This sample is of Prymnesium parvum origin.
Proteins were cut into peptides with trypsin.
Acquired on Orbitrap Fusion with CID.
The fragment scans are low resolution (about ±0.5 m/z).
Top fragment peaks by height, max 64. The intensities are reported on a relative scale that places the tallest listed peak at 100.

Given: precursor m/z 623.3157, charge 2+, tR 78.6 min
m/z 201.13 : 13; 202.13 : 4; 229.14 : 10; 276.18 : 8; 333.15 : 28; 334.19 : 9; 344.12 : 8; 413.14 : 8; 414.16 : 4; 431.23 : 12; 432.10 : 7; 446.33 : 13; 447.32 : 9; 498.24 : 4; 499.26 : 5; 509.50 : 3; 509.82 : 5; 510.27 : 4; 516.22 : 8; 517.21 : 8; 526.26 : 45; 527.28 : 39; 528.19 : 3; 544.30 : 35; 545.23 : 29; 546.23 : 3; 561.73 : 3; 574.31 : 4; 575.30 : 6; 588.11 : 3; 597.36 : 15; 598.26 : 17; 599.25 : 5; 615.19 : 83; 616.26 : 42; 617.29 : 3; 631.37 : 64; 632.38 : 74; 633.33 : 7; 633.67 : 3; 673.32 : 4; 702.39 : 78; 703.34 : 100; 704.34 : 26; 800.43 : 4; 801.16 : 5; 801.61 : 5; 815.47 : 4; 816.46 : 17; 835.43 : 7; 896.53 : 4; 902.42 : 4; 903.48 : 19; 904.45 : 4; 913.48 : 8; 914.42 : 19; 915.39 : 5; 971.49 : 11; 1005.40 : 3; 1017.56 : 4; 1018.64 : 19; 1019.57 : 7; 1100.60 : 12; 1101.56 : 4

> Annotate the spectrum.
* 276.18 = y2
* 333.15 = y3
* 446.33 = y4
* 574.31 = y5
* 631.37 = y6
* 702.39 = y7
* 815.47 = y8
* 902.42 = y9
* 1017.56 = y10
* 229.14 = b2
* 344.12 = b3
* 431.23 = b4
* 544.30 = b5
* 800.43 = b8
* 913.48 = b9
* 413.14 = b4-H2O
* 526.26 = b5-H2O
* 597.36 = b6-H2O
* 896.53 = b9-NH3
* 201.13 = a2
* 516.22 = a5

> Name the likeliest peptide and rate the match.
DLDSIAGQIGEK [99%]

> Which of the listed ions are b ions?
b2, b3, b4, b5, b8 and b9.

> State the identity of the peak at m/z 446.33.
Peak m/z 446.33 -> y4: the last 4 residues (IGEK), charge 1+.

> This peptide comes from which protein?
40S ribosomal protein S19 (AB1Y20_003550, A0AB34J5K7), residues 135 to 146.

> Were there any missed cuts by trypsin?
Missed cleavages: none.